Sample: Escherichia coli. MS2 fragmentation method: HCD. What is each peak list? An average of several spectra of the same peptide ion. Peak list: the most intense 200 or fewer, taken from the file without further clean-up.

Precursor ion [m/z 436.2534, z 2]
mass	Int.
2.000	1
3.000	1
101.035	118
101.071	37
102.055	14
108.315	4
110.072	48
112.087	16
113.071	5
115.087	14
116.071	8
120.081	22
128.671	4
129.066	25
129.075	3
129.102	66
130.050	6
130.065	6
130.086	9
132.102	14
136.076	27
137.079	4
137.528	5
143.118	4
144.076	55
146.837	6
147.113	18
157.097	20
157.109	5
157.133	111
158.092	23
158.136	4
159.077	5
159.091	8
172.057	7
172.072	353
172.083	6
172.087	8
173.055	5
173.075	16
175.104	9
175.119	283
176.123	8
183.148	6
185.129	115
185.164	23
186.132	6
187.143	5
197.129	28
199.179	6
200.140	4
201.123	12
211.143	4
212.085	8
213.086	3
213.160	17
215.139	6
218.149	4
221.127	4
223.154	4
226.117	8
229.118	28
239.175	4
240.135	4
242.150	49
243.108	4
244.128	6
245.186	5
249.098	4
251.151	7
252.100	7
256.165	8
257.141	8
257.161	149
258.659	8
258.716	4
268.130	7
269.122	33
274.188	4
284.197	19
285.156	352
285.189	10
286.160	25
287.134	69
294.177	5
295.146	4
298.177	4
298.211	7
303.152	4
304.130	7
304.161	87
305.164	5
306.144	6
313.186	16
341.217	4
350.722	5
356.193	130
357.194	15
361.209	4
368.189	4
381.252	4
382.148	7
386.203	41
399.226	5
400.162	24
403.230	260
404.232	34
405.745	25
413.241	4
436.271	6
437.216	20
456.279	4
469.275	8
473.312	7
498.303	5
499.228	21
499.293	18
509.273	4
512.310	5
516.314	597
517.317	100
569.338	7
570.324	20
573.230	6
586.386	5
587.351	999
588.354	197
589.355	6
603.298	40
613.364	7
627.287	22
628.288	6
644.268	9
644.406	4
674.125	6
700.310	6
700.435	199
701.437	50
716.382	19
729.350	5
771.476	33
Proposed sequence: (+43.01)-GALALVER
Confidence: 99%
Modified residues: carbamylation on the N-terminus
Molecular formula: C37H66N12O12
Monoisotopic mass: 870.4923 Da
Share of listed intensity explained: 82%
Cleavages seen: 7 of 7
Protein's organism: Escherichia coli
Order not shown by the fragments: none
Identified fragments:
b1	101.035
Imm-E	102.055
Imm-R-NH3	112.087
a2	144.076
y1-H2O	157.109
int. AL-CO	157.133
y1-NH3	158.092
int. AL-CO M+1	158.136
b2	172.072
y1	175.119
y1 M+1	176.123
int. AL	185.129
int. LV-CO	185.164
int. AL M+1	186.132
int. VE-CO	201.123
int. LV	213.160
int. VE	229.118
int. ALA	256.165
a3	257.161
y4²⁺	258.659
int. ALV	284.197
b3	285.156
b3 M+1	286.160
y2-NH3	287.134
y5²⁺	294.177
int. LAL	298.211
y2	304.161
y2 M+1	305.164
y6²⁺	350.722
b4	356.193
b4 M+1	357.194
y3-NH3	386.203
y3	403.230
y3 M+1	404.232
int. ALVE	413.241
b5	469.275
y4-H2O	498.303
y4	516.314
y4 M+1	517.317
y5-H2O	569.338
y5-NH3	570.324
y5	587.351
y5 M+1	588.354
y5 M+2	589.355
y6	700.435
y6 M+1	701.437
y7	771.476